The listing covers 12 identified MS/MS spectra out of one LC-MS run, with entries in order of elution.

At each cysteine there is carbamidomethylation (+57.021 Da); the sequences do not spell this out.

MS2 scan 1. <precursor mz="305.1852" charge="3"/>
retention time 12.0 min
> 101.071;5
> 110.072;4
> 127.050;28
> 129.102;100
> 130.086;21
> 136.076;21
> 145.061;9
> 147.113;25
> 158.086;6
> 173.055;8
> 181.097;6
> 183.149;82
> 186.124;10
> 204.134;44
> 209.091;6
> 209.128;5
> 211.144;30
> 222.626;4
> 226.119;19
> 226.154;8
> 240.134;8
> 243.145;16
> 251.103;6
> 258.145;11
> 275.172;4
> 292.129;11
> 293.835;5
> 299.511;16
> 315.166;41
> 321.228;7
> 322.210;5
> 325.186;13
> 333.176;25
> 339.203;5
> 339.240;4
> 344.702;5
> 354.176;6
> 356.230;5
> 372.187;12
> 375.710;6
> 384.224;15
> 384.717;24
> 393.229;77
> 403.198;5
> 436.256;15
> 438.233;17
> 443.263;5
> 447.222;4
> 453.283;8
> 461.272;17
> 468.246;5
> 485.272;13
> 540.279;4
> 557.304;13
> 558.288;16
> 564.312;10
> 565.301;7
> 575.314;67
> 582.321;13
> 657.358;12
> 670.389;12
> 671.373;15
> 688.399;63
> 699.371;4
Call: KPLNKEGK (prob. 0.99)
PTMs: none
Chemical formula: C40H72N12O12
Protein: Small ribosomal subunit protein eS6 (RPS6, P62753)
Order not shown by the fragments: none
Ion assignments:
y1-H2O 129.102
y1-NH3 130.086
y1 147.113
y3-H2O^2+ 158.086
internal PL-CO 183.149
y2-H2O 186.124
y2 204.134
b2-NH3 209.128
internal PL 211.144
y4-NH3^2+ 222.626
b2 226.154
internal KE-H2O 240.134
internal NK 243.145
internal KE 258.145
precursor-NH3^3+ 299.511
y3-H2O 315.166
b3-H2O 321.228
b3-NH3 322.210
internal PLN 325.186
y3 333.176
b3 339.240
y6^2+ 344.702
internal NKE-H2O 354.176
internal LNK 356.230
internal NKE 372.187
b7-NH3^2+ 375.710
b7^2+ 384.224
y7-NH3^2+ 384.717
y7^2+ 393.229
b4-NH3 436.256
y4-H2O 443.263
b4 453.283
y4 461.272
internal LNKE 485.272
y5-H2O 557.304
y5-NH3 558.288
y5 575.314
internal PLNKE 582.321
y6-H2O 670.389
y6-NH3 671.373
y6 688.399

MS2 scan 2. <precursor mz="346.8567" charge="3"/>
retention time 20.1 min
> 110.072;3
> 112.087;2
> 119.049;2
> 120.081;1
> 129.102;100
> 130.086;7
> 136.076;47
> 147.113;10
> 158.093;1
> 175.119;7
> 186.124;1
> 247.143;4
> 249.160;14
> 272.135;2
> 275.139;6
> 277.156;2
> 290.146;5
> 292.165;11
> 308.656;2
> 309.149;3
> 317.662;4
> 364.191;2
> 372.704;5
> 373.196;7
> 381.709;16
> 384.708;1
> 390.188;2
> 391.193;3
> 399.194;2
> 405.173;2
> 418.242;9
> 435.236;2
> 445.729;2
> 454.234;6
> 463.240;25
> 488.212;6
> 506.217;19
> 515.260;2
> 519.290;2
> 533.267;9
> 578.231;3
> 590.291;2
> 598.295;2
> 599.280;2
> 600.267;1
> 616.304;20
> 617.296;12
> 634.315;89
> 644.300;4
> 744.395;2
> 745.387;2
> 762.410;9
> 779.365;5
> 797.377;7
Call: IYKTDRDK (prob. 0.99)
PTMs: none
Chemical formula: C45H75N13O15
Protein: Ubiquitin-conjugating enzyme E2 D3 (UBE2D3, P61077)
Order not shown by the fragments: R6-D7
Ion assignments:
imm. R-NH3 112.087
y1-H2O 129.102
y1-NH3 130.086
imm. Y 136.076
y1 147.113
a2 249.160
internal DR 272.135
b2 277.156
internal YK 292.165
y5-H2O^2+ 308.656
y5-NH3^2+ 309.149
y5^2+ 317.662
y6-H2O^2+ 372.704
y6-NH3^2+ 373.196
y6^2+ 381.709
y3 418.242
y7-H2O^2+ 454.234
y7^2+ 463.240
internal TDRD 488.212
y4-H2O 515.260
y4 533.267
y5-H2O 616.304
y5 634.315
y6-H2O 744.395
y6-NH3 745.387
y6 762.410

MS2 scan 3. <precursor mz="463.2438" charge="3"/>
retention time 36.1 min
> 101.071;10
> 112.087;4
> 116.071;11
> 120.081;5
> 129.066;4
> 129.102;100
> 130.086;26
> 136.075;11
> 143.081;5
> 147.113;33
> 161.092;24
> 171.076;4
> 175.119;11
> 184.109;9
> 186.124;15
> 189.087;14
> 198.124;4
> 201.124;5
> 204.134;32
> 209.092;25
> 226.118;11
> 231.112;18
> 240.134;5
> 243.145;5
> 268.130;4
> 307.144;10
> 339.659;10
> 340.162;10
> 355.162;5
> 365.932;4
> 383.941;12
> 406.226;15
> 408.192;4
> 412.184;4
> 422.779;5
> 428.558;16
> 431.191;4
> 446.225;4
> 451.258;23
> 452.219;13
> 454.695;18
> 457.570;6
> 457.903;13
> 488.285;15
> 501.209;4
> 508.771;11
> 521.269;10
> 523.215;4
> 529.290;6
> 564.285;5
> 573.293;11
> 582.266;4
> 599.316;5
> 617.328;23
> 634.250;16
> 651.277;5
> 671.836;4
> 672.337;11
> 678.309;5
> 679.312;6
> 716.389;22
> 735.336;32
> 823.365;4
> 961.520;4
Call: NKEN(deam)GKVENGLGK (prob. 0.99)
PTMs: deamidation on N4
Chemical formula: C57H98N18O22
Protein: Tyrosine-protein kinase BAZ1B (BAZ1B, Q9UIG0)
Order not shown by the fragments: N1-K2, G5-K6, N9-L11
Ion assignments:
y1-H2O 129.102
y1-NH3 130.086
y1 147.113
y2-H2O 186.124
y2 204.134
b2-NH3 226.118
b2 243.145
b3-NH3 355.162
y9^2+ 451.258
precursor-NH3^3+ 457.570
y5 488.285
y10^2+ 508.771
y11-H2O^2+ 564.285
y11^2+ 573.293
y6-H2O 599.316
y6 617.328
b6 672.337
y7 716.389

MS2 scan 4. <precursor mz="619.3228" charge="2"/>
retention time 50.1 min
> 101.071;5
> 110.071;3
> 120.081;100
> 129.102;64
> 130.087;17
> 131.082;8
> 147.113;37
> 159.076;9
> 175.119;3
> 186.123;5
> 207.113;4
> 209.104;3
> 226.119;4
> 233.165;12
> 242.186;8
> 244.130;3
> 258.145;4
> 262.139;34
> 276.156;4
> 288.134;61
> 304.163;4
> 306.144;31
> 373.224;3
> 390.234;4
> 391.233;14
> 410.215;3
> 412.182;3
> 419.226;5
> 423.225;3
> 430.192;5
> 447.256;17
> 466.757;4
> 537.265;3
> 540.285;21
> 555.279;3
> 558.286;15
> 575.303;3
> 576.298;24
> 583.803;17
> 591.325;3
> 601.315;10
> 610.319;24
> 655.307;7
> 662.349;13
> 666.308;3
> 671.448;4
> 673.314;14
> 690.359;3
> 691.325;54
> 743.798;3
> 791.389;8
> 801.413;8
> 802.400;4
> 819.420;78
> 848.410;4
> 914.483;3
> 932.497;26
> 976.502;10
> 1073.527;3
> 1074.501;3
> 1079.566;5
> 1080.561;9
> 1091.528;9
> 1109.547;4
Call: ASFIKDEGKDK (prob. 0.99)
PTMs: none
Chemical formula: C54H88N14O19
Protein: U3 small nucleolar ribonucleoprotein protein MPP10 (MPHOSPH10, O00566)
Order not shown by the fragments: none
Ion assignments:
imm. F 120.081
y1-H2O 129.102
y1-NH3 130.087
a2 131.082
y1 147.113
b2 159.076
internal GK 186.123
internal IK 242.186
y2-H2O 244.130
y2 262.139
b3-H2O 288.134
b3 306.144
y3 390.234
a4 391.233
y7^2+ 410.215
b4 419.226
internal KDEG 430.192
y4 447.256
y8^2+ 466.757
b10-H2O^2+ 537.265
y9^2+ 540.285
y5-H2O 558.286
y10-NH3^2+ 575.303
y5 576.298
y10^2+ 583.803
precursor-H2O^2+ 610.319
b6 662.349
y6-H2O 673.314
y6 691.325
b7 791.389
y7-H2O 801.413
y7-NH3 802.400
y7 819.420
b8 848.410
y8-H2O 914.483
y8 932.497
b9 976.502
b10-H2O 1073.527
b10-NH3 1074.501
y9 1079.566
b10 1091.528

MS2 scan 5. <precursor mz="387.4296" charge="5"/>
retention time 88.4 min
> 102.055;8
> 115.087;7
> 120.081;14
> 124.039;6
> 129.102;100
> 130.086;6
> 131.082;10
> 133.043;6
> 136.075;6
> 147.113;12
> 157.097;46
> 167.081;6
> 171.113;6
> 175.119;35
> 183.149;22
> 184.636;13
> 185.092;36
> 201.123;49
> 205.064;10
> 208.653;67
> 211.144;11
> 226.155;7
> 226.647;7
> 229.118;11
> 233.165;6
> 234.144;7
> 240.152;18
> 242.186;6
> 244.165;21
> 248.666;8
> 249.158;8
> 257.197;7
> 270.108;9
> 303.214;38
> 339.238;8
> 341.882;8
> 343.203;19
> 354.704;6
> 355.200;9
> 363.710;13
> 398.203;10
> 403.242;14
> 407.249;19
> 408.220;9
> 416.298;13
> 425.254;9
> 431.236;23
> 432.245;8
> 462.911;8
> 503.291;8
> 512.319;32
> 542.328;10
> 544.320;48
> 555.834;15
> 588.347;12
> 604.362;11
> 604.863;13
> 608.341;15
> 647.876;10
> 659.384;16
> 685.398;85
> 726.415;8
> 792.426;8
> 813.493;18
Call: KKGVEPSPSPIKPGDIKR (prob. 0.99)
PTMs: none
Chemical formula: C86H149N25O25
Protein: Ubiquitin recognition factor in ER-associated degradation protein 1 (UFD1, Q92890)
Order not shown by the fragments: G3-E5, P10-I11, G14-D15
Ion assignments:
imm. E 102.055
b2^2+ 129.102
internal GV 157.097
internal PS-H2O 167.081
y1 175.119
internal PI-CO 183.149
internal PS 185.092
internal VE-CO 201.123
y3^2+ 208.653
internal PI 211.144
internal KP 226.155
internal VE 229.118
internal IK 242.186
b2 257.197
internal PGD 270.108
y2 303.214
internal PIK 339.238
y9^3+ 341.882
y6^2+ 343.203
b7-H2O^2+ 354.704
b7-NH3^2+ 355.200
b7^2+ 363.710
internal KPGD 398.203
y11^3+ 403.242
y7^2+ 407.249
y3 416.298
y9^2+ 512.319
b5 542.328
y10^2+ 555.834
y5 588.347
y11^2+ 604.362
y11^2+ isotope 604.863
internal PIKPGD 608.341
y12^2+ 647.876
y6 685.398
b7 726.415
y7 813.493

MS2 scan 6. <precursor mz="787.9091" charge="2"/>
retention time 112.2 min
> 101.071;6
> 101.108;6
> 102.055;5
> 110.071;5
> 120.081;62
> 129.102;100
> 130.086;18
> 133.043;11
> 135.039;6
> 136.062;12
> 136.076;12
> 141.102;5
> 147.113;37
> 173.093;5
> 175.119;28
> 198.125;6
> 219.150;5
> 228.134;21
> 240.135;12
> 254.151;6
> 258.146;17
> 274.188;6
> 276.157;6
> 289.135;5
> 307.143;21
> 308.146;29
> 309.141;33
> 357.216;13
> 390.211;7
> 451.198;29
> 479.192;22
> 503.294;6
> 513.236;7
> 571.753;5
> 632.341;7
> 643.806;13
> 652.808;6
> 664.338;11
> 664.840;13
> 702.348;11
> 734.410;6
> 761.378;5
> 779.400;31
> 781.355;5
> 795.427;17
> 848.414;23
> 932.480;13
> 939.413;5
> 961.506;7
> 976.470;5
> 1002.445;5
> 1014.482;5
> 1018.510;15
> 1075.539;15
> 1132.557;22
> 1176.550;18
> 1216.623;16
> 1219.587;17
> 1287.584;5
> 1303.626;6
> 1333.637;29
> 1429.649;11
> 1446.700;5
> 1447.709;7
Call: KLNSGGGLSEELGSAR (prob. 0.99)
PTMs: none
Chemical formula: C64H111N21O25
Protein: Histone-lysine N-methyltransferase EHMT2 (EHMT2, Q96KQ7)
Order not shown by the fragments: G13-A15
Ion assignments:
a1 101.108
imm. E 102.055
y1 175.119
internal GGL 228.134
internal GLS-H2O 240.135
internal GLS 258.146
y4 390.211
y5 503.294
y6 632.341
y7 761.378
precursor-NH3^2+ 779.400
y8 848.414
y9 961.506
y10 1018.510
y11 1075.539
y12 1132.557
y13 1219.587
y14 1333.637
y15 1446.700
y15 isotope 1447.709

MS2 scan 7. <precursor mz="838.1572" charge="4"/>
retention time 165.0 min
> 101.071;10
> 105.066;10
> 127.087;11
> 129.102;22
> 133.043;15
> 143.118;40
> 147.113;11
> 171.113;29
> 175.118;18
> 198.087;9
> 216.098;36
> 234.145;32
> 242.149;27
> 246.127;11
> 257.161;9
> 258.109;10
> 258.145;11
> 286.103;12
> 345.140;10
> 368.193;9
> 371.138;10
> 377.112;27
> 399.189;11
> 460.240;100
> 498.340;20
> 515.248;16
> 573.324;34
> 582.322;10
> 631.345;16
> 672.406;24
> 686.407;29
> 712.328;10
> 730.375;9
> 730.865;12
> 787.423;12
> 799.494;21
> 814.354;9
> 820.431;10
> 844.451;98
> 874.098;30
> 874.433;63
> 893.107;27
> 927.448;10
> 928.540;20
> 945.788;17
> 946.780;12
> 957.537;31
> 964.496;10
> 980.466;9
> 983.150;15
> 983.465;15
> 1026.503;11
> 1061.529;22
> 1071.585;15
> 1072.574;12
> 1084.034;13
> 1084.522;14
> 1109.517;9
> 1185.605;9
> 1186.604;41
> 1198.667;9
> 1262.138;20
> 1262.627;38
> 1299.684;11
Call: GLSQEGTGPPTSAGEGHSRTEDAAQELLLPESK (prob. 0.90)
PTMs: none
Chemical formula: C139H225N41O55
Protein: E3 ubiquitin-protein ligase RNF213 (RNF213, Q63HN8)
Order not shown by the fragments: G1-L2, Q4-E5, G6-T7, P9-A13, G14-D22, A23-Q25, P30-E31
Ion assignments:
imm. Q 101.071
y1-H2O 129.102
a2 143.118
y1 147.113
b2 171.113
internal GTG-H2O 198.087
internal GTG 216.098
y2 234.145
internal AGE 258.109
b3 258.145
internal SQE 345.140
b4-H2O 368.193
y4 460.240
b5 515.248
y5 573.324
y6 686.407
b8-H2O 712.328
y7 799.494
y25^3+ 874.098
y25^3+ isotope 874.433
y26^3+ 893.107
y8 928.540
y28^3+ 945.788
y20^2+ 1084.034
y11 1198.667

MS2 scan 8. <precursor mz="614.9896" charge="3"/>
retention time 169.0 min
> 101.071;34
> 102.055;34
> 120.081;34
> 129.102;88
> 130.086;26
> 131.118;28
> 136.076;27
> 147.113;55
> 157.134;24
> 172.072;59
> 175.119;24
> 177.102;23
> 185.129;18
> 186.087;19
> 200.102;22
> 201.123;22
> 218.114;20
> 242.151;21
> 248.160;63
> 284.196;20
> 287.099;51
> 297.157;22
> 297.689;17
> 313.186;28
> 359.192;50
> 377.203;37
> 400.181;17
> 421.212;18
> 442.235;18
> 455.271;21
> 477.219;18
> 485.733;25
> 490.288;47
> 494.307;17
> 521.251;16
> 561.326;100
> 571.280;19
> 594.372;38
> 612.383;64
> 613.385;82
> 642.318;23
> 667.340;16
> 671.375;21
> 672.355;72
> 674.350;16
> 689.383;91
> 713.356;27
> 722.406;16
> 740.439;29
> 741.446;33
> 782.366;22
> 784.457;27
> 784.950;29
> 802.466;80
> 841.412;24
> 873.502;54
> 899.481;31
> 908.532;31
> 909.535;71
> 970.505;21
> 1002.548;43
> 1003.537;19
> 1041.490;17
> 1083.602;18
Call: NGDIKNAQEALQAIETK (prob. 0.99)
PTMs: none
Chemical formula: C77H131N23O29
Protein: Exportin-T (XPOT, O43592)
Order not shown by the fragments: N1-G2, K5-N6
Ion assignments:
imm. Q 101.071
imm. E 102.055
y1-H2O 129.102
y1-NH3 130.086
y1 147.113
internal AL-CO 157.134
b2 172.072
internal AL 185.129
internal NA 186.087
internal AQ 200.102
internal LQ 242.151
y2 248.160
b3 287.099
internal ALQ 313.186
y3-H2O 359.192
y3 377.203
b4 400.181
b8^2+ 421.212
b9-NH3^2+ 477.219
b9^2+ 485.733
y4 490.288
b10^2+ 521.251
y5 561.326
b6 642.318
y6-H2O 671.375
y6-NH3 672.355
y6 689.383
b7 713.356
y7-H2O 784.457
y7 802.466
b8 841.412
y8 873.502
y9 1002.548
b10 1041.490

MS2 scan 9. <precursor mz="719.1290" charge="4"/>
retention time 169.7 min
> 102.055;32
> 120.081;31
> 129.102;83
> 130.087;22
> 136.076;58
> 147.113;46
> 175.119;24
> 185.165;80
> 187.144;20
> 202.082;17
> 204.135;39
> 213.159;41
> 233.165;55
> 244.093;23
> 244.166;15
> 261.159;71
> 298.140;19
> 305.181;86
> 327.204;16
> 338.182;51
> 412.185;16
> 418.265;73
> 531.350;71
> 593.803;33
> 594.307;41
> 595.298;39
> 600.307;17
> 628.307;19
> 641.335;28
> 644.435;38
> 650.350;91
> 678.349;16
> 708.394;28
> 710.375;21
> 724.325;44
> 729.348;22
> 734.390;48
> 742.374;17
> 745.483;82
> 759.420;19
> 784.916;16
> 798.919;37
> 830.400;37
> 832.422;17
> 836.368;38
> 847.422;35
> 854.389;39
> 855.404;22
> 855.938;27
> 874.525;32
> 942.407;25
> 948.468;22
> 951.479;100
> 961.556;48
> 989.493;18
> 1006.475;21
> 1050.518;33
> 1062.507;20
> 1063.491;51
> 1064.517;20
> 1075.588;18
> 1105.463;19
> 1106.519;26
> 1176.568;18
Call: IREESNTKIDLPAENSNSETIIITGK via the M+1 peak (prob. 0.90)
PTMs: none
Chemical formula: C121H206N34O46
Protein: Vigilin (HDLBP, Q00341)
Order not shown by the fragments: I1-N6, K8-D10, P12-A13, S16-N17
Ion assignments:
imm. E 102.055
y1-H2O 129.102
y1-NH3 130.087
y1 147.113
internal SN 202.082
y2 204.135
internal EN 244.093
internal PAE 298.140
y3 305.181
internal PAEN 412.185
y4 418.265
y5 531.350
b10^2+ 593.803
b10^2+ isotope 594.307
y6 644.435
b11^2+ 650.350
b6 729.348
b13^2+ 734.390
y7 745.483
b14^2+ 798.919
b7 830.400
b15-NH3^2+ 847.422
b15^2+ 855.938
y8 874.525
y9 961.556
b19^2+ 1064.517
b20-NH3^2+ 1106.519

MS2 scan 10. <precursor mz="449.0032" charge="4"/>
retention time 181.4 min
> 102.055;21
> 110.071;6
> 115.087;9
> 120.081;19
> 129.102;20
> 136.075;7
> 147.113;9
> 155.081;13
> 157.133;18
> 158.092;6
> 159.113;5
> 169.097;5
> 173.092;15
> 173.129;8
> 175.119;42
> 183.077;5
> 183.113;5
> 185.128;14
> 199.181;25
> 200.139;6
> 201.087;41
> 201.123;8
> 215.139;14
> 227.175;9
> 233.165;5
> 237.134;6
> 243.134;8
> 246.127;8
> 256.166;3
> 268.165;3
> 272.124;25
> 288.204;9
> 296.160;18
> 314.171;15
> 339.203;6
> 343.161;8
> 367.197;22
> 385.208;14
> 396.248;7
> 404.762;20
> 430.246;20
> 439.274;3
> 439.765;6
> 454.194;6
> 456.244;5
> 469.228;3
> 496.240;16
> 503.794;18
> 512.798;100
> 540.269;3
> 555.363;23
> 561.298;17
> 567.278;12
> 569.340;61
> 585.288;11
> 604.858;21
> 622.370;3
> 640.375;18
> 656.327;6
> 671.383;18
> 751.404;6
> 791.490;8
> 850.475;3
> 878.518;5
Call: EALAEAALESPRPALVR (prob. 0.99)
PTMs: none
Chemical formula: C78H133N23O25
Protein: Na(+)/H(+) exchange regulatory cofactor NHE-RF1 (NHERF1, O14745)
Order not shown by the fragments: E1-A2, E9-S10, P11-R12, P13-V16
Ion assignments:
a1 102.055
internal AL-CO 157.133
y1-NH3 158.092
internal PA 169.097
a2 173.092
y1 175.119
b2-H2O 183.077
internal AL 185.128
b2 201.087
internal LE-CO 215.139
internal LE 243.134
internal ALA 256.166
internal AEA 272.124
b3-H2O 296.160
b3 314.171
internal AEAA 343.161
b4-H2O 367.197
b4 385.208
y7-NH3^2+ 396.248
y7^2+ 404.762
y8-H2O^2+ 439.274
y8-NH3^2+ 439.765
b5-H2O 496.240
y9-H2O^2+ 503.794
y9^2+ 512.798
y5 555.363
b6-H2O 567.278
y10^2+ 569.340
b6 585.288
y11^2+ 604.858
y12^2+ 640.375
b7 656.327
b8-H2O 751.404
y7-NH3 791.490
y8-NH3 878.518

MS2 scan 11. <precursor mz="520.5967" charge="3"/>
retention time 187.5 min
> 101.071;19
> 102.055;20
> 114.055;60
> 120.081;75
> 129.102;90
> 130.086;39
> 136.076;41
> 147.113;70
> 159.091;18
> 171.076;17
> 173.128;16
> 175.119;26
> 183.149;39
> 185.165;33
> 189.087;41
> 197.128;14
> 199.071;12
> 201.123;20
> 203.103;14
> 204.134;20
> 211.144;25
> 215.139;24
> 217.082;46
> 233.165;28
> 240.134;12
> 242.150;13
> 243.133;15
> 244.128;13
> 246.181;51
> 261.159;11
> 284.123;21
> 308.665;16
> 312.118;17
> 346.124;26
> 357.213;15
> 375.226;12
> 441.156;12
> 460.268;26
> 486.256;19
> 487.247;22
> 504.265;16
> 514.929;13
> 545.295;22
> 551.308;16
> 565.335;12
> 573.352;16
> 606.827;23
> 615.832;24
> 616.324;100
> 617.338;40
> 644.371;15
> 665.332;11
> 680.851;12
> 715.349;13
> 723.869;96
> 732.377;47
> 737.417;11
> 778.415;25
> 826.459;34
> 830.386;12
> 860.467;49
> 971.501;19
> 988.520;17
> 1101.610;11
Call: (ac)-ASEELQKDLEEVK (prob. 0.99)
PTMs: acetylation on the N-terminus
Chemical formula: C66H110N16O27
Protein: Calcyclin-binding protein (CACYBP, Q9HB71)
Order not shown by the fragments: S2-E3
Ion assignments:
imm. Q 101.071
imm. E 102.055
b1 114.055
y1-H2O 129.102
y1-NH3 130.086
y1 147.113
internal SE-CO 189.087
internal SE-H2O 199.071
internal EL-CO 215.139
internal SE 217.082
internal LQ 242.150
internal EL 243.133
y4-NH3^2+ 244.128
y2 246.181
b3-H2O 312.118
internal SEE 346.124
y3-H2O 357.213
y3 375.226
b4-H2O 441.156
y4-H2O 486.256
y4-NH3 487.247
y4 504.265
precursor-NH3^3+ 514.929
y9^2+ 551.308
y10-H2O^2+ 606.827
y10^2+ 615.832
y5 617.338
y6-NH3 715.349
y12^2+ 723.869
y6 732.377
y7 860.467
y8-NH3 971.501
y8 988.520
y9 1101.610

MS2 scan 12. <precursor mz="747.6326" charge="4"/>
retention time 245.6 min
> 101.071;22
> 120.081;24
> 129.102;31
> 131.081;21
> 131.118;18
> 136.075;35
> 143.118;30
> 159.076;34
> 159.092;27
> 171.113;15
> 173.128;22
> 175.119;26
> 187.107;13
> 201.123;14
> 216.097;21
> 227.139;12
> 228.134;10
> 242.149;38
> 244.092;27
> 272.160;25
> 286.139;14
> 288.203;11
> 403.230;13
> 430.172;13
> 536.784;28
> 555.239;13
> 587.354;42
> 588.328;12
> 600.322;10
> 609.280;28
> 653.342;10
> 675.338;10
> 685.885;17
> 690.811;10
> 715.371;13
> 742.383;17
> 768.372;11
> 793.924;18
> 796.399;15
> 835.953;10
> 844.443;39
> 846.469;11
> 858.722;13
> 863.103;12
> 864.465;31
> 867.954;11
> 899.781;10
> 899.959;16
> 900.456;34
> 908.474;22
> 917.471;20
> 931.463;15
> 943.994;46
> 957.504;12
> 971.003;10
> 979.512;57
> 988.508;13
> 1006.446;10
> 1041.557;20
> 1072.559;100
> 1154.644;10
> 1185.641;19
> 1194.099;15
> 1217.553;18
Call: SALQSINEWAAQTTDGKLPEVTKDVER via the M+1 peak (prob. 0.90)
PTMs: none
Chemical formula: C128H208N36O46
Protein: Serpin H1 (SERPINH1, P50454)
Order not shown by the fragments: S1-A2, S5-I6, N7-E8, T14-D15, G16-K17, P19-E20, V21-D24, V25-E26
Ion assignments:
imm. Q 101.071
a2 131.081
b2 159.076
imm. W 159.092
internal SI-CO 173.128
y1 175.119
internal SI 201.123
internal QS 216.097
internal IN 228.134
internal LQ 242.149
internal NE 244.092
b3 272.160
y3 403.230
internal NEW 430.172
y9^2+ 536.784
y18^3+ 653.342
y12^2+ 685.885
y19^3+ 715.371
y14^2+ 793.924
y21^3+ 796.399
y15^2+ 844.443
y7 846.469
y23^3+ 863.103
y16-NH3^2+ 899.959
y16-NH3^2+ isotope 900.456
y16^2+ 908.474
y17^2+ 943.994
y8-H2O 957.504
y18-NH3^2+ 971.003
y18^2+ 979.512
y9 1072.559
y10 1185.641
y21^2+ 1194.099

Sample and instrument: Species sampled: Homo sapiens. Sample conditions: material: cell line; strain: PEO1. Enzyme used for proteolysis: trypsin. Ion dissociation was performed by HCD.